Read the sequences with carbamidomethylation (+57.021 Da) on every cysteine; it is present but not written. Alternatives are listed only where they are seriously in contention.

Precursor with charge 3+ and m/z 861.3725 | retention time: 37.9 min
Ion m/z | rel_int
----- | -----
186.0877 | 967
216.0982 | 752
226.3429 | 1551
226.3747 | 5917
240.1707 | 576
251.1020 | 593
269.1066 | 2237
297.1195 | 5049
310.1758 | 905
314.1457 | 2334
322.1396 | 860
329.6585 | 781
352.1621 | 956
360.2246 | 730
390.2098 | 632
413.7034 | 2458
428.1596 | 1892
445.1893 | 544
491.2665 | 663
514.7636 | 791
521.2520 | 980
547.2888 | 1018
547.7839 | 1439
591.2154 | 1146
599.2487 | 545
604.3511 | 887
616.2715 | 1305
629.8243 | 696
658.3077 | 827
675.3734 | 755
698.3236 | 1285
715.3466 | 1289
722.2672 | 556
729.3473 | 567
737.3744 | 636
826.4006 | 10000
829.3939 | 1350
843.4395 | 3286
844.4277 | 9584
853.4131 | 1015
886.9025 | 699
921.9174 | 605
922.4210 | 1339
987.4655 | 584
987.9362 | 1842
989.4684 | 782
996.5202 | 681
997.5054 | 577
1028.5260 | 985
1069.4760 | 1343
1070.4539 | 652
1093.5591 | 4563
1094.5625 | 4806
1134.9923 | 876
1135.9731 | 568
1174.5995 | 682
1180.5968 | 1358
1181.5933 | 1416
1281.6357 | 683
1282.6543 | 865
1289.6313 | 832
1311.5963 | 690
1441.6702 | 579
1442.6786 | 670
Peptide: QGQMYMADSQ[Deamidated]CTSPGIPAHMQSR (confidence 90%)
PTMs: deamidation on Q10
Elemental formula: C104H164N32O37S4
Theoretical neutral mass: 2581.0818 Da
Backbone bonds with an ion: 16 of 22
Organism: Homo sapiens
Order taken from the database: Q1-G2, D8-Q10, G15-I16, Q21-R23
Assigned peaks:
186.0877  b2
216.0982  internal-QS
269.1066  internal-HM
297.1195  b3-NH3
314.1457  b3
329.6585  y5++
390.2098  y3
413.7034  y7++
428.1596  b4-NH3
445.1893  b4
521.2520  y4
547.2888  y10++
591.2154  b5-NH3
658.3077  y5
722.2672  b6-NH3
729.3473  y6
826.4006  y7
886.9025  y16++
922.4210  y17++
987.9362  y18++
996.5202  y9
1069.4760  y19++
1093.5591  y10
1094.5625  y10 isotope
1134.9923  y20++
1180.5968  y11
1181.5933  y11 isotope
1281.6357  y12
1441.6702  y13
1442.6786  y13 isotope

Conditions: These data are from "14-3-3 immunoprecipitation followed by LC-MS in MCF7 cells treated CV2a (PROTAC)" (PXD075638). The sample under study is from Homo sapiens. Enzyme: trypsin. Fragmentation: HCD; instrument: Orbitrap Exploris 480.